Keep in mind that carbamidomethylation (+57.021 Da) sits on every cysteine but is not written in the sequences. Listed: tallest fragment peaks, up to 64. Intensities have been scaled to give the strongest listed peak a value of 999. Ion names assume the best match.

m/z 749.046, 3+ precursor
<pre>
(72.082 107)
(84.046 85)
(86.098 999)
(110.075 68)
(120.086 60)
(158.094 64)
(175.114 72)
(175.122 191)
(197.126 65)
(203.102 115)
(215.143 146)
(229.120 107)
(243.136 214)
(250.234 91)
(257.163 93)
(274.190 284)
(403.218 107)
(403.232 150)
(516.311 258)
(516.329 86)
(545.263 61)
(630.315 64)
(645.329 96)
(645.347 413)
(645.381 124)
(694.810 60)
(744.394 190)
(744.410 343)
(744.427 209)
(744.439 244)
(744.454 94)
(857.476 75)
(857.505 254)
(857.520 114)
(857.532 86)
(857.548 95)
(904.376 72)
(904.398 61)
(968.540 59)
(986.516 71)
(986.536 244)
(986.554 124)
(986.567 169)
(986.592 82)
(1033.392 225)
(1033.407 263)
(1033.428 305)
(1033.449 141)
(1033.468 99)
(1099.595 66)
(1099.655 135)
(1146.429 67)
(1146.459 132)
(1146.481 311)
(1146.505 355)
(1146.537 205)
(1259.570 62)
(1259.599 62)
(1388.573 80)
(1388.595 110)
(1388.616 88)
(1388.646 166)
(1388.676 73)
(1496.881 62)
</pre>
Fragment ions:
- 175.122: y1 +R
- 274.190: y2 +V
- 403.232: y3 +E
- 516.311: y4 +L
- 645.347: y5 +E
- 744.427: y6 +V
- 857.505: y7 +L
- 986.554: y8 +E
- 1099.655: y9 +L
- 904.376: b8
- 1033.407: b9 +E
- 1146.505: b10 +I
- 1259.570: b11 +L
- 1388.616: b12 +E
- 694.810: b12++
- 158.094: y1-NH3
- 257.163: y2-NH3
- 968.540: y8-H2O
- 229.120: int VE
- 243.136: int EI
- 72.082: immonium V
- 84.046: immonium E-H2O
- 86.098: immonium L/I
Proposed peptide: KADMVDDEEILELVELEVR
Confidence: firm
Explained intensity: 48%
Cleavages seen: 11 of 18
From protein: Elongation factor Tu (tuf, A0ABN8UYK9)
Species: Streptomyces globisporus
Measured neutral mass: 2244.116 Da

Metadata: organism=Streptomyces globisporus. Sample details: material: mycelium; setting: rhizosphere isolate of wild medicinal plants; medium: ISP-4 broth; time: 3 days growth; extract: intracellular proteins, tryptic digest. Protease for the digest: trypsin. Recorded on TripleTOF 5600.